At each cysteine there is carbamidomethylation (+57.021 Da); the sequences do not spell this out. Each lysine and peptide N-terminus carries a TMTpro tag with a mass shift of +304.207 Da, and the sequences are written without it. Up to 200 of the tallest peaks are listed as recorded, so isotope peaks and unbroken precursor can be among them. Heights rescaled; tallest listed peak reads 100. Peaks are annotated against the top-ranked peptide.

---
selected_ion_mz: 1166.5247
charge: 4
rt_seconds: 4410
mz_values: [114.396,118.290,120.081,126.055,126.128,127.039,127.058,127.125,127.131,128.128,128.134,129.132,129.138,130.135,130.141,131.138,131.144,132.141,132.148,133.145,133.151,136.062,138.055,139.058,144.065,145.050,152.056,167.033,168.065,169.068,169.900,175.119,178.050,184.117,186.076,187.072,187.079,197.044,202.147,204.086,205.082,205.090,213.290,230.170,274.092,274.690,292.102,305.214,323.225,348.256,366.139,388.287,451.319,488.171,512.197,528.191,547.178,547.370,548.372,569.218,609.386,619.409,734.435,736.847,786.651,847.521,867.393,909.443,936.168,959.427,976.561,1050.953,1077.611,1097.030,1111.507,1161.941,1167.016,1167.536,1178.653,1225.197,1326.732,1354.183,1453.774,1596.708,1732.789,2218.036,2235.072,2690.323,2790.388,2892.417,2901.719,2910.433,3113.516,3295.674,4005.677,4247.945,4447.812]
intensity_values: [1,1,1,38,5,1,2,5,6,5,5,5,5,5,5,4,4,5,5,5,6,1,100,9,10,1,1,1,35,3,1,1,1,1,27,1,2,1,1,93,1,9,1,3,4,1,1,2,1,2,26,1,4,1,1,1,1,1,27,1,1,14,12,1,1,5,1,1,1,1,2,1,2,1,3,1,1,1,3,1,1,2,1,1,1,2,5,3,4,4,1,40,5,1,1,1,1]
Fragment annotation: 138.06 -> oxonium HexNAc fragment | 204.09 -> oxonium HexNAc | 2910.43 -> Y1 | 168.07 -> oxonium HexNAc-2H2O | 548.37 -> y2 | 186.08 -> oxonium HexNAc-H2O | 366.14 -> oxonium HexHexNAc | 619.41 -> y3 | 734.44 -> y4 | 144.07 -> oxonium HexNAc fragment | 205.09 -> oxonium HexNAc iso1 | 139.06 -> oxonium HexNAc fragment iso1 | 133.15 -> reporter ion | 127.13 -> reporter ion | 847.52 -> y5 | 129.14 -> reporter ion | 127.13 -> reporter ion | 130.14 -> reporter ion | 128.13 -> reporter ion | 3113.52 -> Y2 | 130.14 -> reporter ion | 128.13 -> reporter ion | 129.13 -> reporter ion | 133.15 -> reporter ion | 132.14 -> reporter ion | 126.13 -> reporter ion | 132.15 -> reporter ion | 131.14 -> reporter ion | 451.32 -> y1 | 131.14 -> reporter ion | 169.07 -> oxonium HexNAc-2H2O iso1 | 1178.65 -> y8 | 187.08 -> oxonium HexNAc-H2O iso1 | 1354.18 -> Y0^2 | 1077.61 -> y7 | 976.56 -> y6 | 305.21 -> whole tag | 512.20 -> oxonium HexHexNAcFuc | 274.69 -> y2^2 | 528.19 -> oxonium Hex2HexNAc | 187.07 -> internal DA
Leading candidate: GTNESDASSTQFTTEIDAPK plus an N-glycan near 1956 Da; its composition is open
Estimated confidence: 90%
Precursor neutral mass: 4662.070 Da

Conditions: Sample organism: Rattus norvegicus. The sample: material: hippocampus; time: aged (70 weeks old at start); extract: phosphopeptide enrichment; tmt mix: ethanol gavage and water gavage rats; fraction: 4. The peptides come from proteins digested with trypsin. Measured on Q Exactive HF.